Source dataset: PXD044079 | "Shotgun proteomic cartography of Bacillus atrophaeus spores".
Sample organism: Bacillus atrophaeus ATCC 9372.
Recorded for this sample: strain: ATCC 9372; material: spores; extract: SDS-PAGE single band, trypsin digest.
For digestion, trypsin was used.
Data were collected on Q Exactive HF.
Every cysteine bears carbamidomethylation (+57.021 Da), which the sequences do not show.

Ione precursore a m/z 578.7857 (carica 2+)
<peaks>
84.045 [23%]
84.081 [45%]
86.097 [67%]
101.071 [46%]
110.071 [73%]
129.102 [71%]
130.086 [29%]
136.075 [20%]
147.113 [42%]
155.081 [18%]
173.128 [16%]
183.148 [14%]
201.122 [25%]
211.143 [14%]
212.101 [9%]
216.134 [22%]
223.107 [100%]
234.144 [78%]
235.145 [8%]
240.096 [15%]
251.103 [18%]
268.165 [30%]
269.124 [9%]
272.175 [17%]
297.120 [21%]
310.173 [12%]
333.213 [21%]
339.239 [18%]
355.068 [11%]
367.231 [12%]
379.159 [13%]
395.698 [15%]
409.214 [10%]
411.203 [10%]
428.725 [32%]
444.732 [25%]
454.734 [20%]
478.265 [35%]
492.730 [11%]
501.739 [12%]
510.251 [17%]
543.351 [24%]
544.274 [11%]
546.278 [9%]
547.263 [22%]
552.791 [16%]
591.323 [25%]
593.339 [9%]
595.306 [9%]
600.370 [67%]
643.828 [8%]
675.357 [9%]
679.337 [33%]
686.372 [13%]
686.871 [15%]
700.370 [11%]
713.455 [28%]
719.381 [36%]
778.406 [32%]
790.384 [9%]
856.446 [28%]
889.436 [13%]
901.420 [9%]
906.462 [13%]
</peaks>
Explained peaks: imm Q-NH3 84.045; imm K-NH3 84.081; imm Q 101.071; y1-H2O 129.102; y1-NH3 130.086; imm Y 136.075; y1 147.113; a2 223.107; b2 251.103; y2 310.173; b3 379.159; y8-H2O++ 444.732; y4 478.265; y6 679.337; y7 778.406; y8-NH3 889.436; y8 906.462
Proposed peptide: SYQVSNPAYK (very strong)
Mods: none | Theoretical neutral mass: 1155.5560 Da | Mass error: +0.7 ppm | Bonds covered: 6 of 9 | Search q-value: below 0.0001 | Protein's organism: Bacillus atrophaeus | Measured neutral mass: 1155.557 Da | Residues whose order the peaks leave open: S1-Y2, S5-N6, P7-A8